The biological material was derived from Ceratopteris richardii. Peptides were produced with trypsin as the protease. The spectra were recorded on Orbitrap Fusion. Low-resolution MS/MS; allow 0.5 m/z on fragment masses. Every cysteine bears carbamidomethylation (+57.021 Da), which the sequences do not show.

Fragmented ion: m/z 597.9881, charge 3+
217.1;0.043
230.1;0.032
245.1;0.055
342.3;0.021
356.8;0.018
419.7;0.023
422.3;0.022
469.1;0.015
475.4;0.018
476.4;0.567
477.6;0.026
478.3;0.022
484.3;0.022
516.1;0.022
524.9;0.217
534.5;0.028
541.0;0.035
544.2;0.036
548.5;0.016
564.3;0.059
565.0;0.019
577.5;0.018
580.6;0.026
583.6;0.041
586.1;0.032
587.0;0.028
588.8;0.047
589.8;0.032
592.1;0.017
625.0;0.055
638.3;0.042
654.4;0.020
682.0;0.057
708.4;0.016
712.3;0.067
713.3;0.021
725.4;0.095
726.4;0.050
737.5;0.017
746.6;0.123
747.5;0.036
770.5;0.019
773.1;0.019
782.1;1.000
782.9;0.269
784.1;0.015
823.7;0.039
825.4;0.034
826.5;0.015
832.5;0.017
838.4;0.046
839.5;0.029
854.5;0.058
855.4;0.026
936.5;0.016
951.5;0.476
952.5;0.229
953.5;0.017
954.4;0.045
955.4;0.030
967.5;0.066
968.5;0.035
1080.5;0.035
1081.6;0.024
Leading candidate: TKAENPAIELSSEFKK
Assignment confidence: 0.99
Competing matches: none in contention
Modifications: none | Chemical formula: C79H130N20O27 | Precursor mass error: +0.6 ppm | Intensity explained: 43% | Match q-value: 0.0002 | From protein: UTP--glucose-1-phosphate uridylyltransferase (KP509_39G026800, A0A8T2PZY5) | Protein positions: 392-407 | Protein's organism: Ceratopteris richardii | Neutral mass: 1790.942 Da
Ions assigned: b2 230.1, y7²⁺ 419.7, y3 422.3, y8²⁺ 484.3, b5 544.2, y11²⁺ 625.0, y5 638.3, y12²⁺ 682.0, b7 712.3, b7+i 713.3, y6 725.4, y6+i 726.4, y13²⁺ 746.6, y14²⁺ 782.1, b8 825.4, b8+i 826.5, y7 838.4, y7+i 839.5, b9 954.4, b9+i 955.4, y8 967.5, y8+i 968.5, y9 1080.5, y9+i 1081.6